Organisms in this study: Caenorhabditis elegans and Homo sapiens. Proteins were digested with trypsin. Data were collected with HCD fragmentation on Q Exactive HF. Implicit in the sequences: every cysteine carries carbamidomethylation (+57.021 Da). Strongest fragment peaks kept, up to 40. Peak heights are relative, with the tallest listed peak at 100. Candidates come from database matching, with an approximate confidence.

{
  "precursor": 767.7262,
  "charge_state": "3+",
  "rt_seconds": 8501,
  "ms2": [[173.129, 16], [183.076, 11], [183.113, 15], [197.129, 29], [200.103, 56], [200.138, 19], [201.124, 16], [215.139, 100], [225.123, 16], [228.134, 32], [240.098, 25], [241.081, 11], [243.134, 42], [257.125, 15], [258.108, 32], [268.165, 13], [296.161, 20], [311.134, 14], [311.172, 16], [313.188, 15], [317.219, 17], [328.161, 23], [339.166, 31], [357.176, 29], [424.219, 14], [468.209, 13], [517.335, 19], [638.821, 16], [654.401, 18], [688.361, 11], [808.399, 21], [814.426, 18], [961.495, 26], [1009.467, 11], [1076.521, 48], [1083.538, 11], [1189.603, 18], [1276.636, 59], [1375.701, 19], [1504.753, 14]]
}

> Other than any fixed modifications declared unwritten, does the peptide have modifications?
No.

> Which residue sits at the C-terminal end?
Lysine, written K.

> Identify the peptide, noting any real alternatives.
ELAQQVQEVSIDFCHSLGLK
How sure: 99%
Next best: nothing close

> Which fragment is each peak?
317.219 is y3, 517.335 is y5, 654.401 is y6, 814.426 is y7, 961.495 is y8, 1076.521 is y9, 1189.603 is y10, 1276.636 is y11, 638.821 is y11²⁺, 1375.701 is y12, 688.361 is y12²⁺, 1504.753 is y13, 243.134 is b2, 808.399 is y14-NH3²⁺, 225.123 is b2-H2O, 296.161 is b3-H2O, 424.219 is b4-H2O, 215.139 is a2, 173.129 is int(SI-CO), 183.113 is int(SI-H2O), 200.103 is int(AQ), 200.138 is int(QV-CO), 201.124 is int(SI), 228.134 is int(QV), 240.098 is int(QE-H2O), 257.125 is int(QQ), 258.108 is int(QE), 313.188 is int(LAQ), 328.161 is int(AQQ), 339.166 is int(VQE-H2O), 357.176 is int(VQE)

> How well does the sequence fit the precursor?
The calculated m/z equals 767.7230; accordingly, the error equals +4.2 ppm.

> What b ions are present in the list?
b2.

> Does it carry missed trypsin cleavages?
None were missed.

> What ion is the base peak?
The peak at m/z 215.139 is assigned to a2, which represents the first 2 residues (EL), charge 1+, minus CO.